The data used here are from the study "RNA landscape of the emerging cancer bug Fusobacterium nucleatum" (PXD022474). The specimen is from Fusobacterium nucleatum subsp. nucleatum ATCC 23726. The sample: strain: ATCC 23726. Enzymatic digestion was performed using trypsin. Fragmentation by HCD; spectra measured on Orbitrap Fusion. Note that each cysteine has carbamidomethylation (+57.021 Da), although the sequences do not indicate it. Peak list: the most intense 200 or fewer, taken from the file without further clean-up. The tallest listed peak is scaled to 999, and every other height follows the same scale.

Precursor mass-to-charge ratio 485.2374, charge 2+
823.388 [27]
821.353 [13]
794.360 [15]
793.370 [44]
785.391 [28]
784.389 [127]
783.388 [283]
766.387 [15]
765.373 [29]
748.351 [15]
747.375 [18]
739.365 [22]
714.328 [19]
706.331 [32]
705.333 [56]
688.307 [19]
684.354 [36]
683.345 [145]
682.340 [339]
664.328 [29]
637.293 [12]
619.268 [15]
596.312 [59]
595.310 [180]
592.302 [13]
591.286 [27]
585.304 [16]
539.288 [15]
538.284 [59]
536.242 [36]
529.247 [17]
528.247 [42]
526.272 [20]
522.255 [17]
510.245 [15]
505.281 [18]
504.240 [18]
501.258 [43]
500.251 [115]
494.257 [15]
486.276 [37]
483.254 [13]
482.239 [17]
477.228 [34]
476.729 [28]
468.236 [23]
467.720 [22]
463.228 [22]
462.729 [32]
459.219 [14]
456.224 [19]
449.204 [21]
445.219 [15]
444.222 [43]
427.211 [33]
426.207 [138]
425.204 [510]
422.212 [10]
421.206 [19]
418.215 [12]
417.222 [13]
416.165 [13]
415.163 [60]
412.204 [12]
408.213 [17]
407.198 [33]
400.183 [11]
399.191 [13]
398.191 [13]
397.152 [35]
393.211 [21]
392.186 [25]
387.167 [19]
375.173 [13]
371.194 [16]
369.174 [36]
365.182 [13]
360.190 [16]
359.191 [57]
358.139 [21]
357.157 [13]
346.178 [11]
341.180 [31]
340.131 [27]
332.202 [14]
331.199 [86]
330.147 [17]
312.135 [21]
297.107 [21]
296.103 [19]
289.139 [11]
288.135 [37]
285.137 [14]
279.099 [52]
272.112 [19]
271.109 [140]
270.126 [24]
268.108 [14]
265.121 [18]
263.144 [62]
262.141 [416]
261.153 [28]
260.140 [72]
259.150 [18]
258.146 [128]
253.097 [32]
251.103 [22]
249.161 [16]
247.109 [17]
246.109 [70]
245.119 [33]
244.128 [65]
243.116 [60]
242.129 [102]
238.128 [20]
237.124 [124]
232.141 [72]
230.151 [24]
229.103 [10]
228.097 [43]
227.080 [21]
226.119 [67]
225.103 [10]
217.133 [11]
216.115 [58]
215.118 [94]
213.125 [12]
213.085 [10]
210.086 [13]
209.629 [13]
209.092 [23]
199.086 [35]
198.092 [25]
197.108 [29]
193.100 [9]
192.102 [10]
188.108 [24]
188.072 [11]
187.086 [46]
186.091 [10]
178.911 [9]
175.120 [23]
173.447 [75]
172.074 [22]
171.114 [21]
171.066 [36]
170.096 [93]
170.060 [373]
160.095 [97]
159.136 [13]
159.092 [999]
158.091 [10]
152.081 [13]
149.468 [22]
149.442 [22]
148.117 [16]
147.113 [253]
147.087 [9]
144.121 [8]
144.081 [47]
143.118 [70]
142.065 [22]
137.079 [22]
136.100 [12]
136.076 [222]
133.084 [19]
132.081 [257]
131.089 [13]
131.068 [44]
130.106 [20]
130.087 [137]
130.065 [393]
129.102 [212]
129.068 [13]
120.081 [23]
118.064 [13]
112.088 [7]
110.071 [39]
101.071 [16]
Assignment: WTSGIYDK [99%]
Modified residues: none
Matched intensity: 54%
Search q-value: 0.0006
Protein: Bacterial extracellular solute-binding protein, family 7 (HMPREF0397_0438, D5RB53)
Precursor neutral mass: 968.460 Da
Interpreted peaks:
m/z 147.11: y1+
m/z 262.14: y2+
m/z 425.20: y3+
m/z 538.28: y4+
m/z 595.31: y5+
m/z 682.34: y6+
m/z 783.39: y7+
m/z 288.14: b2+
m/z 129.10: y1-H2O+
m/z 130.09: y1-NH3+
m/z 244.13: y2-H2O+
m/z 407.20: y3-H2O+
m/z 664.33: y6-H2O+
m/z 765.37: y7-H2O+
m/z 270.13: b2-H2O+
m/z 357.16: b3-H2O+
m/z 260.14: a2+
m/z 476.73: prec-NH3++
m/z 143.12: GI-CO internal
m/z 171.11: GI internal
m/z 228.10: TSG-H2O internal
m/z 246.11: TSG internal
m/z 251.10: YD-CO internal
m/z 258.15: SGI internal
m/z 279.10: YD internal
m/z 359.19: TSGI internal
m/z 421.21: SGIY internal
m/z 449.20: GIYD internal
m/z 136.08: imm. Y
m/z 159.09: imm. W
m/z 130.11: y1-H2O+ isotope
m/z 131.09: y1-NH3+ isotope
m/z 137.08: imm. Y isotope
m/z 144.12: GI-CO internal isotope
m/z 148.12: y1+ isotope
m/z 160.10: imm. W isotope
m/z 229.10: TSG-H2O internal isotope
m/z 259.15: SGI internal isotope
m/z 263.14: y2+ isotope
m/z 289.14: b2+ isotope
m/z 360.19: TSGI internal isotope
m/z 422.21: SGIY internal isotope
m/z 426.21: y3+ isotope
m/z 427.21: y3+ 2nd isotope
m/z 477.23: prec-NH3++ isotope
m/z 539.29: y4+ isotope
m/z 596.31: y5+ isotope
m/z 683.35: y6+ isotope
m/z 684.35: y6+ 2nd isotope
m/z 784.39: y7+ isotope
m/z 785.39: y7+ 2nd isotope